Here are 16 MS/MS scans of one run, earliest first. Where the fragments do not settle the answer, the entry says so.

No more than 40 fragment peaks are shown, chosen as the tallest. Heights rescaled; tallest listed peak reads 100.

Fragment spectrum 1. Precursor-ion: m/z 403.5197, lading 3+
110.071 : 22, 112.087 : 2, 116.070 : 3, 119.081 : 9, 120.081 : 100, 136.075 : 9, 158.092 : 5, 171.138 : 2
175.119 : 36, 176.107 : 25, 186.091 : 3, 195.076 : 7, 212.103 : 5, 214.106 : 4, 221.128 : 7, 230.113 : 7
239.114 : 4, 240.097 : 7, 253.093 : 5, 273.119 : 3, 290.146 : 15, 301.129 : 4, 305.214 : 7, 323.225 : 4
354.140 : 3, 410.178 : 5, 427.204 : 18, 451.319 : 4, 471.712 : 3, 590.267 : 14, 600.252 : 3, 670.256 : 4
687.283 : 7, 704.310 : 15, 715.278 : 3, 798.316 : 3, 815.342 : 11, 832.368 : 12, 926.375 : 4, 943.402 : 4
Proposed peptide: unassigned
Measured neutral mass: 1207.537 Da

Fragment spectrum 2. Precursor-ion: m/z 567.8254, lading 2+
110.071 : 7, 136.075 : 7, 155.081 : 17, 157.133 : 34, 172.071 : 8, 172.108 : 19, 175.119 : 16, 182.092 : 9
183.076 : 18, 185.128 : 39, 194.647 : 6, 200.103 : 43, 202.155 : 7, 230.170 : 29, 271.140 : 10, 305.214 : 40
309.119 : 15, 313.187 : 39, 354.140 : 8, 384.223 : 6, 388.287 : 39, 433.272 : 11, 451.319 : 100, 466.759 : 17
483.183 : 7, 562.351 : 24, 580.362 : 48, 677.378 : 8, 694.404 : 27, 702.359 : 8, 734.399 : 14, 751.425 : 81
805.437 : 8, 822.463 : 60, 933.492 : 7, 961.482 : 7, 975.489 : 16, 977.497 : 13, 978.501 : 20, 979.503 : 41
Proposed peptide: no confident match
Measured neutral mass: 1133.636 Da

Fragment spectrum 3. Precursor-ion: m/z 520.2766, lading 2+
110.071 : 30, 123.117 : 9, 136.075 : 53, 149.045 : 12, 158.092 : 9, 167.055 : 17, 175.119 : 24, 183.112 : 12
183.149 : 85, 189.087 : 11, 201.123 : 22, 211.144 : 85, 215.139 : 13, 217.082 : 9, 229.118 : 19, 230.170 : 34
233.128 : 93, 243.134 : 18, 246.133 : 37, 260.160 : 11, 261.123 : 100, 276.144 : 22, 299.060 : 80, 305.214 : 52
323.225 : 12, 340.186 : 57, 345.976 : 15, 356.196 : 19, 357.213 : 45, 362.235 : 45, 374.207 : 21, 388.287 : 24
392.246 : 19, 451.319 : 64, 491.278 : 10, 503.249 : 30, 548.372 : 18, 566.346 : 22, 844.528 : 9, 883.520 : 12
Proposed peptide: unassigned
Measured neutral mass: 1038.539 Da

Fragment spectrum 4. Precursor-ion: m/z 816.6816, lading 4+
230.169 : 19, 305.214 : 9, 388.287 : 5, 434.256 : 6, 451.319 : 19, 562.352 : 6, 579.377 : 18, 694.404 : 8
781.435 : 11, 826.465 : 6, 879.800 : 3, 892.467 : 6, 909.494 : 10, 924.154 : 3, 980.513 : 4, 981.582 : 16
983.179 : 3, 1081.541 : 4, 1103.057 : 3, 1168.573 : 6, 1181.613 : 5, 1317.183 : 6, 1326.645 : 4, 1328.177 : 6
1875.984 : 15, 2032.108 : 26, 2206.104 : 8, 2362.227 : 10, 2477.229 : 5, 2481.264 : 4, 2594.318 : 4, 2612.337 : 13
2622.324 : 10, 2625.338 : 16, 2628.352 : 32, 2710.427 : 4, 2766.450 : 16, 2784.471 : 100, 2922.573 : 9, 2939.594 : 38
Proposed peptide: no peptide assigned
Measured neutral mass: 3262.697 Da

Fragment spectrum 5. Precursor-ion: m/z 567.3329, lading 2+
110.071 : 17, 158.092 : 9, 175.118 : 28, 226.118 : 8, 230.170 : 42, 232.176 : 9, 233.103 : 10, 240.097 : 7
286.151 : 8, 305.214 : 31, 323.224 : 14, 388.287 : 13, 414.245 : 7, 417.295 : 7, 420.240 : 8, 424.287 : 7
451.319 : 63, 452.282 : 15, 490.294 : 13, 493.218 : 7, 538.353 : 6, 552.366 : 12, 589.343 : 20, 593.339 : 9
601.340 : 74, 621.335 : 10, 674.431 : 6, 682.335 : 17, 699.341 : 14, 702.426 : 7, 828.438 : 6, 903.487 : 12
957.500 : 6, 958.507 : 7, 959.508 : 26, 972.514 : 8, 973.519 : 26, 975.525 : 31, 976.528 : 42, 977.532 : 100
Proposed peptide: unidentified
Measured neutral mass: 1132.651 Da

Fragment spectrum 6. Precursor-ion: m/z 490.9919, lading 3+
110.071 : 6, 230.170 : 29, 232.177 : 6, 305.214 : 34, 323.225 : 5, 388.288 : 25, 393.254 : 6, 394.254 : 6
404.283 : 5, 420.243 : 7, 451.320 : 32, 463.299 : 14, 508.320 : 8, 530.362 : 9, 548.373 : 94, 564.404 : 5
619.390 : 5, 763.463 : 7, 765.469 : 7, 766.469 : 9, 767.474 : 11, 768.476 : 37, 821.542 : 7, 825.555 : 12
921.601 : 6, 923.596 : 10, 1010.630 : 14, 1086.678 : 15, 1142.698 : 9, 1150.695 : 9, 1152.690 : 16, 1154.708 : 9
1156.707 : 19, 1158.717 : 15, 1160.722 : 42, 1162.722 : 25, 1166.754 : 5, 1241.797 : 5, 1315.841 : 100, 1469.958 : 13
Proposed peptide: no peptide assigned
Measured neutral mass: 1469.954 Da

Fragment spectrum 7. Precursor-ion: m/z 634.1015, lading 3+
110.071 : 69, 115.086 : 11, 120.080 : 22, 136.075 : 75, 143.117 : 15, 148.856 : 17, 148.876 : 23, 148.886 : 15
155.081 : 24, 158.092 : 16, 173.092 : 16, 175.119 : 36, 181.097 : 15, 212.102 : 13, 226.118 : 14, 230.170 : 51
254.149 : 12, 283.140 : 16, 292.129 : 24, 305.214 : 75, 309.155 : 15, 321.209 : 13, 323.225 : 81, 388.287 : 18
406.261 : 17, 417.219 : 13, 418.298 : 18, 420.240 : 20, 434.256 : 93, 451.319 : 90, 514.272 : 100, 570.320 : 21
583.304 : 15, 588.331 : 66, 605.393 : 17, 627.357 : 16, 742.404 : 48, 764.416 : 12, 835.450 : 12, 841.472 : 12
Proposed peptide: unassigned
Measured neutral mass: 1899.283 Da

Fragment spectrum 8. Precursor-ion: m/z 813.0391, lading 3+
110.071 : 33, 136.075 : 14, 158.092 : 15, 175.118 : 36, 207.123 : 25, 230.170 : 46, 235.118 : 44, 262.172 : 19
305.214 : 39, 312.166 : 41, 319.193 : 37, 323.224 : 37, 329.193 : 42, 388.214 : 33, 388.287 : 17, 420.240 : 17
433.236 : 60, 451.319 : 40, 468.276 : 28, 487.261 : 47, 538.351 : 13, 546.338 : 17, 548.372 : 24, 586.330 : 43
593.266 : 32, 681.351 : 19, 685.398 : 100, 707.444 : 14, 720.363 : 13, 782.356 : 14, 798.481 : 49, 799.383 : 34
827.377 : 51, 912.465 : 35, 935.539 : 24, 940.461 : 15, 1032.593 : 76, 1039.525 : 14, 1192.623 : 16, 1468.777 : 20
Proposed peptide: unidentified
Measured neutral mass: 2436.095 Da

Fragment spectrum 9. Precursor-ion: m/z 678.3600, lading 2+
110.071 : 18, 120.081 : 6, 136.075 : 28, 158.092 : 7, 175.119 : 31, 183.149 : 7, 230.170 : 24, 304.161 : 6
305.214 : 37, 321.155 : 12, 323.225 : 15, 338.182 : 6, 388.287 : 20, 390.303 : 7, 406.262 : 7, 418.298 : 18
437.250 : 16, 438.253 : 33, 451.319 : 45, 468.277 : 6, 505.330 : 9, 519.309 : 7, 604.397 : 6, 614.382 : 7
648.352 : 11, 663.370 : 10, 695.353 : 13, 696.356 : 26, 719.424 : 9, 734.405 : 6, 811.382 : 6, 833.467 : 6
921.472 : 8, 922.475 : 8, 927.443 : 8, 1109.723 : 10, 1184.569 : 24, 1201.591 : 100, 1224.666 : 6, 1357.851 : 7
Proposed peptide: (tmtpro)-LEDAADVYR (likely, 65%)
Measured neutral mass: 1354.705 Da
Peak assignments: cleaved tag 305.214 | y1 175.119 | Y immonium 136.075 | b1 418.298 | y3 437.250 | y2-NH3 321.155 | a1 390.303 | y1-NH3 158.092 | y2 338.182

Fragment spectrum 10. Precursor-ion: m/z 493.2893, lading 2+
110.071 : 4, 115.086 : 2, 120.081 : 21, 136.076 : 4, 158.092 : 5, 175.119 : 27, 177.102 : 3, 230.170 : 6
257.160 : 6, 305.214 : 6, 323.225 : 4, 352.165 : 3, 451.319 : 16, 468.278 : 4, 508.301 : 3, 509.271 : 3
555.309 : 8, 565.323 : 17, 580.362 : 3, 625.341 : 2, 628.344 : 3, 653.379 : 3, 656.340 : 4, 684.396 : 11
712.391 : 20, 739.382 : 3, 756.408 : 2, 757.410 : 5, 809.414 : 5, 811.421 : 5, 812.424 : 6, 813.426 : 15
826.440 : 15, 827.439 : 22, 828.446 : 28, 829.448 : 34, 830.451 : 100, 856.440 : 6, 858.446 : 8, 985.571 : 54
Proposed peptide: unassigned
Measured neutral mass: 984.564 Da

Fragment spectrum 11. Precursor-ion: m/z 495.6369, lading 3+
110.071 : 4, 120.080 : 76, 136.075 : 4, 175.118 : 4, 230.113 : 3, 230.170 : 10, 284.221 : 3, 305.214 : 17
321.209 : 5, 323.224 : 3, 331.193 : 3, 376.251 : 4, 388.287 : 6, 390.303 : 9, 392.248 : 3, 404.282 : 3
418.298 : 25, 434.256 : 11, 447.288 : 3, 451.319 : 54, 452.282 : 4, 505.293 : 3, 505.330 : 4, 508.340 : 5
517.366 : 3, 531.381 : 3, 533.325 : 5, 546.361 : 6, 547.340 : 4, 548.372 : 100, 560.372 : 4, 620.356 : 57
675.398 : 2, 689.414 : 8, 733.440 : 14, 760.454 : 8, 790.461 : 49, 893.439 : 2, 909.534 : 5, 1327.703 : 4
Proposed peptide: (tmtpro)-ISDLGFPK(tmtpro) (confident, 98%)
Mods: a TMTpro tag on the N-terminus and a TMTpro tag on K8 | Precursor mass error: -0.5 ppm | Protein: Collagenase 3 (Mmp13, P33435) | Measured neutral mass: 1483.889 Da | Order not fixed by the main ion series: none
Peak assignments: y2 548.372 | F immonium 120.080 | b3 620.356 | y1 451.319 | b5 790.461 | b1 418.298 | cleaved tag 305.214 | b4 733.440 | a1 390.303 | b2 505.330

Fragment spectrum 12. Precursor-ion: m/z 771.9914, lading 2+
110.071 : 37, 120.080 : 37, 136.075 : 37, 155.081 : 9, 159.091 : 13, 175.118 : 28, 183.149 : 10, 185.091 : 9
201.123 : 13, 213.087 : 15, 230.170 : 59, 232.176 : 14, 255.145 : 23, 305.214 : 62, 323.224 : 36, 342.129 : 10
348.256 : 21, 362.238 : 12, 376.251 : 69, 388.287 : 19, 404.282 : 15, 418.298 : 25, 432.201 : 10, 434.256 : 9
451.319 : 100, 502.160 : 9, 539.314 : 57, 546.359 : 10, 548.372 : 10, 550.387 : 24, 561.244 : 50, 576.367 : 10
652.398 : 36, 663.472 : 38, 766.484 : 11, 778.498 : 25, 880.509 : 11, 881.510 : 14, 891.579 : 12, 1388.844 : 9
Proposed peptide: (tmtpro)-LAYLDVIK(tmtpro) (unlikely, 30%); alternatively (tmtpro)-LAYLVDIK(tmtpro) (unlikely, 20%)
These differ by one swap of neighbours.
Measured neutral mass: 1541.968 Da
Peak assignments, taking the likeliest candidate: y1 451.319 | cleaved tag 305.214 | y3 663.472 | Y immonium 136.075 | b3 652.398 | b1 418.298 | y4 778.498 | y5 891.579 | b5 880.509

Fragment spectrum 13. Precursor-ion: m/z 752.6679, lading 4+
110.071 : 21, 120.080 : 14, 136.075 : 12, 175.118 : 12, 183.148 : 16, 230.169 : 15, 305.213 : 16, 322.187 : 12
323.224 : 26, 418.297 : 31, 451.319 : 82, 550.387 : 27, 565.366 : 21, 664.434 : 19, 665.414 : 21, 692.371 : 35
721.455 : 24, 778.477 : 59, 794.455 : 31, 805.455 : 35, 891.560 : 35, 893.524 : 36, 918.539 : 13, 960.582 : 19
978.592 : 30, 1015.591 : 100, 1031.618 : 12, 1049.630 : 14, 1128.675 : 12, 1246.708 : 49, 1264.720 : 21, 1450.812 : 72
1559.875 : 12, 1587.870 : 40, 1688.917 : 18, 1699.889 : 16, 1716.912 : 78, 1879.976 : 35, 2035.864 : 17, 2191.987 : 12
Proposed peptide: unassigned
Measured neutral mass: 3006.642 Da
Part of the spectrum fits: (tmtpro)-IFVGGLSANTVVEDVK(tmtpro)/3 at m/z 752.77, with y1 451.319 | y2 550.387 | b2 565.366 | b3 664.434 | y3 665.414 | b4 721.455 | b5 778.477 | y4 794.455 | b6 891.560 | y5 893.524 | b7 978.592 | b8 1049.630 | b10 1264.720

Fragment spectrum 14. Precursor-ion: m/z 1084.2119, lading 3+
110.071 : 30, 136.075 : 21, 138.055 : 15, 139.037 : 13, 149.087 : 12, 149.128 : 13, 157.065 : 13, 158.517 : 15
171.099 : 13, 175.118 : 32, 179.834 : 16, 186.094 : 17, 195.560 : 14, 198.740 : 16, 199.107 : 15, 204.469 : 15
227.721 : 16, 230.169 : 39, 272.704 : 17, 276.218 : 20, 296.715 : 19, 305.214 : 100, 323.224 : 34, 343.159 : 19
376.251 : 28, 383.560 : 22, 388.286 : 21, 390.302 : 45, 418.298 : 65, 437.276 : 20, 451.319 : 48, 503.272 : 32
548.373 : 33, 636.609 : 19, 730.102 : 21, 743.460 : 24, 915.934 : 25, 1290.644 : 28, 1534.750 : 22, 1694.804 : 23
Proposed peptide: unidentified
Measured neutral mass: 3249.614 Da

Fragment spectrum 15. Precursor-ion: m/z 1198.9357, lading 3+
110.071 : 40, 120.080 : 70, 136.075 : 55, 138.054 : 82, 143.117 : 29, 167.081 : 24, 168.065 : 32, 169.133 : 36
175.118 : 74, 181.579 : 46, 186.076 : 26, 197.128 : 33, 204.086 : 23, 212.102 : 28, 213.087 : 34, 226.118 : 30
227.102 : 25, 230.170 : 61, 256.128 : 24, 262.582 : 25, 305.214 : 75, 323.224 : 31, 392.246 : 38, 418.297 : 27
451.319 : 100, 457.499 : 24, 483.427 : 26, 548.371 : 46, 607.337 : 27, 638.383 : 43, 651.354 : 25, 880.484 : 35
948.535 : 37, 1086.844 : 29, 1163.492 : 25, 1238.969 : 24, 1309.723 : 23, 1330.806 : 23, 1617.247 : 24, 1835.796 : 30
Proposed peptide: not identified
Measured neutral mass: 3593.785 Da

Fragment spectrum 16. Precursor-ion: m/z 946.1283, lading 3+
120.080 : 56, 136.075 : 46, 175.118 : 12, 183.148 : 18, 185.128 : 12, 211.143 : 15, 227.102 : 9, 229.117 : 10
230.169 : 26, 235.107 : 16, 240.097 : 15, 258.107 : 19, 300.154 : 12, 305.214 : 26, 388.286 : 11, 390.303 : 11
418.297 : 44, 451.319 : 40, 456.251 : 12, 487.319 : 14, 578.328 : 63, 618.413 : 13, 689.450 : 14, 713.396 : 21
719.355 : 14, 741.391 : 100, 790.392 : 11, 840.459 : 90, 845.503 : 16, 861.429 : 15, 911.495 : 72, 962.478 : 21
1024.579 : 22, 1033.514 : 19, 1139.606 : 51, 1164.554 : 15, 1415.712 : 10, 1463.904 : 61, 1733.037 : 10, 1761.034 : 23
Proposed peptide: no confident match
Measured neutral mass: 2835.363 Da

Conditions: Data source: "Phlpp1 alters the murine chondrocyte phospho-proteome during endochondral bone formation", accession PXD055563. Material from Mus musculus was analysed. The sample: material: chondrocytes; extract: total protein (unenriched); fraction: 03. The protein sample was treated with trypsin for digestion. The data come from Orbitrap Fusion Lumos.